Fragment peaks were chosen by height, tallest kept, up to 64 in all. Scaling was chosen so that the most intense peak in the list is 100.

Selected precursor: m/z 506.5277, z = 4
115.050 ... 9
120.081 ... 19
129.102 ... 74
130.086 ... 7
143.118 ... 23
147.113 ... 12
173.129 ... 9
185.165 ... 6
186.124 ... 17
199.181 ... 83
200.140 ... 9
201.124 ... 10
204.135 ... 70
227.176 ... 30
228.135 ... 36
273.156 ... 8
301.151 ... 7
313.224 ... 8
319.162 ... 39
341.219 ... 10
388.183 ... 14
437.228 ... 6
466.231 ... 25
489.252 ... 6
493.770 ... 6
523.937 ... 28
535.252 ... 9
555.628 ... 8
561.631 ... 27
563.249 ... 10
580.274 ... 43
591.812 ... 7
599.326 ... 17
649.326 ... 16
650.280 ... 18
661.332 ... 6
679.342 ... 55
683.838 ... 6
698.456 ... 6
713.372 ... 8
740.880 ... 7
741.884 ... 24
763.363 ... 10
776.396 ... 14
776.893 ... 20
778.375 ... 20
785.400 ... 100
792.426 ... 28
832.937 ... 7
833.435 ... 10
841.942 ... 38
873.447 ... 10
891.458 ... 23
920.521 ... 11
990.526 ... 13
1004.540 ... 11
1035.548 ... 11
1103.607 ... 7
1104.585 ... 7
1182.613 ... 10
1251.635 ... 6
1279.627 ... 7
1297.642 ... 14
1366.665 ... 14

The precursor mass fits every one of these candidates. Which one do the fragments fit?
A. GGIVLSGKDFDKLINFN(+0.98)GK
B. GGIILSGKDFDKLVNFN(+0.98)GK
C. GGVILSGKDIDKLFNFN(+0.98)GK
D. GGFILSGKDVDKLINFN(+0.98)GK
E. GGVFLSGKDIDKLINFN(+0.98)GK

B, peptide GGIILSGKDFDKLVNFN(+0.98)GK. Ion types: b and y; matched: 9 for A, 23 for B, 7 for C, 6 for D and 6 for E.

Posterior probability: 99%
Assigned peaks: 785.400 = y14++; 199.181 = int II-CO; 129.102 = y1-H2O; 204.135 = y2; 679.342 = y6; 580.274 = y5; 319.162 = y3; 841.942 = y15++; 228.135 = b3; 227.176 = int II; 792.426 = y7; 523.937 = y14+++; 561.631 = y15+++; 466.231 = y4; 741.884 = y13++; 776.893 = y14-NH3++; 120.081 = F immonium; 186.124 = y2-H2O; 599.326 = y16+++; 649.326 = y11++; 776.396 = y14-H2O++; 388.183 = int SGKD; 1297.642 = y11; 147.113 = y1; 920.521 = y8; 1035.548 = y9; 563.249 = y5-NH3; 833.435 = y15-NH3++; 1182.613 = y10; 341.219 = b4; 201.124 = int LS; 173.129 = int LS-CO; 200.140 = a3; 115.050 = b2; 313.224 = a4; 713.372 = y12++; 273.156 = int SGK; 130.086 = y1-NH3; 1279.627 = y11-H2O; 832.937 = y15-H2O++; 301.151 = y3-H2O; 591.812 = y10++